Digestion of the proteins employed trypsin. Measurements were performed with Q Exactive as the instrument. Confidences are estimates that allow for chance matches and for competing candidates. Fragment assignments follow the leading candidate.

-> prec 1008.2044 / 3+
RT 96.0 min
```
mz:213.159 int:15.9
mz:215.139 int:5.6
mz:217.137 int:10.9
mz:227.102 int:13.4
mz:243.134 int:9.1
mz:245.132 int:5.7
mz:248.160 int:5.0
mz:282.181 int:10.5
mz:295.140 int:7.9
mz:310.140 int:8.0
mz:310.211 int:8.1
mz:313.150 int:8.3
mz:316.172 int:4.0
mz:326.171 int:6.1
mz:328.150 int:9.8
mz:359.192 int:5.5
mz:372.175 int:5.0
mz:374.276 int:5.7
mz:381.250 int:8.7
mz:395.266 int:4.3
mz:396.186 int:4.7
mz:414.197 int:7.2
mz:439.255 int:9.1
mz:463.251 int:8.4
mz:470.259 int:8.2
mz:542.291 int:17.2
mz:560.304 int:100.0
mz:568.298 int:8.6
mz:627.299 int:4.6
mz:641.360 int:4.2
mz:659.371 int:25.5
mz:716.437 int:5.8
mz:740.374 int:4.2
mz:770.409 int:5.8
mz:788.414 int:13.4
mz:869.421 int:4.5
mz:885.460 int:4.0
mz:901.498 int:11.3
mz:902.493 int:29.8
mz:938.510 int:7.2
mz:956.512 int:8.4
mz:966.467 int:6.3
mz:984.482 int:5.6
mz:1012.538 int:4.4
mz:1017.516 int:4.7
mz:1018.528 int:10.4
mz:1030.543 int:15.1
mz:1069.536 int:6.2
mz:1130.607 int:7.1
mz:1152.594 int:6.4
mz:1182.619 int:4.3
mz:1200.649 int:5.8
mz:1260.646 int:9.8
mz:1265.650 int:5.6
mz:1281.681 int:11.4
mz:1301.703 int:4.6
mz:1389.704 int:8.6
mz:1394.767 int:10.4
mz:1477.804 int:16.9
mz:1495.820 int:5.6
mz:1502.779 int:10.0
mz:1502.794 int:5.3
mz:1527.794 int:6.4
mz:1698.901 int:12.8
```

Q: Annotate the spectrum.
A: y2 (248.160), y4 (463.251), y5 (560.304), y6 (659.371), y7 (788.414), y8 (901.498), y9 (1030.543), y11 (1200.649), y12 (1301.703), y14 (1527.794), b2 (213.159), b9 (956.512), b12 (1281.681), b13 (1394.767), b14 (1495.820), b22(2+) (1182.619), y3-17 (359.192), y5-18 (542.291), y6-18 (641.360), y7-18 (770.409), y9-18 (1012.538), b4-18 (395.266), b9-18 (938.510), b14-18 (1477.804), internal IT (215.139), internal PE (227.102), internal EI (243.134), internal PSQ-18 (295.140), internal TPE-18 (310.140), internal PSQ (313.150), internal PVE (326.171), internal TPE (328.150), internal EIE (372.175), internal PSQT (414.197), internal PVEI (439.255), internal PETGIE (627.299)

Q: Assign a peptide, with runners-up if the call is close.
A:
1) LVLSVGYSHPVEITPETGIEIEVPSQTK, very strong
Likely co-fragmented peptide: MIAPVLEEIDGELNDKVK (2+), giving b2 (245.132), y3 (374.276), y8 (902.493), y9 (1017.516), y10 (1130.607)